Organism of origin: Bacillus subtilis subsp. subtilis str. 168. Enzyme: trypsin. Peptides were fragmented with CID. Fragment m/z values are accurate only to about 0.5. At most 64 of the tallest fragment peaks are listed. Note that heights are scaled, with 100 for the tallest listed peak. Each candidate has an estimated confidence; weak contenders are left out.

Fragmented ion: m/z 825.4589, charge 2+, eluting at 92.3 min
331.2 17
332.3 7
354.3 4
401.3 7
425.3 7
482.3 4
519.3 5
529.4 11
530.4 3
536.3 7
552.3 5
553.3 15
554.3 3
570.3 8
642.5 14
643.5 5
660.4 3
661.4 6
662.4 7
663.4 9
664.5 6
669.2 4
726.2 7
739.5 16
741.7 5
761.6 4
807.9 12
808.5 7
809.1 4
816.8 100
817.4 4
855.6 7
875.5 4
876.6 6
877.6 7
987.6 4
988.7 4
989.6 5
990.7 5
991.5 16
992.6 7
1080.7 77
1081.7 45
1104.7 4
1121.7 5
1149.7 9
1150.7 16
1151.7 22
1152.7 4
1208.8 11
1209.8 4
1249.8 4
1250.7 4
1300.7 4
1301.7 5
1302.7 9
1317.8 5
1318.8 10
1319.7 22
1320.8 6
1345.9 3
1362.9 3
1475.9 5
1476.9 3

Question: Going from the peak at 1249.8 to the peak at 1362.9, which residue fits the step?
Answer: The observed gap, 113.1, agrees with the residue mass of leucine or isoleucine (L/I), 113.1.

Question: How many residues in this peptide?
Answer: Peptide length = 14 residues.

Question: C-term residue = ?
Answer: Arginine, i.e. R.

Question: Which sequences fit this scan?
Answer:
1. QANQQPQNVLQLLR, probability 0.99

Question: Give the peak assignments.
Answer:
parent-H2O++ 816.8
y9+ 1080.7
y9+ isotope 1081.7
y11-NH3+ 1319.7
b9-NH3+ 991.5
b5-NH3+ 553.3
y5+ 642.5
y10+ 1208.8
y4+ 529.4
b5+ 570.3
y3+ 401.3
b9-NH3+ isotope 992.6
y7+ 855.6
b4-NH3+ 425.3
y11-NH3+ isotope 1320.8
b10+ 1121.7
y6+ 741.7
y5+ isotope 643.5
b13+ 1475.9
b5-H2O+ 552.3
y10+ isotope 1209.8
b11+ 1249.8
b10-NH3+ 1104.7
y13++ 761.6
b12+ 1362.9
y4+ isotope 530.4
b13+ isotope 1476.9
b12-NH3+ 1345.9
b5-NH3+ isotope 554.3

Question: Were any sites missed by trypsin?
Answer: None.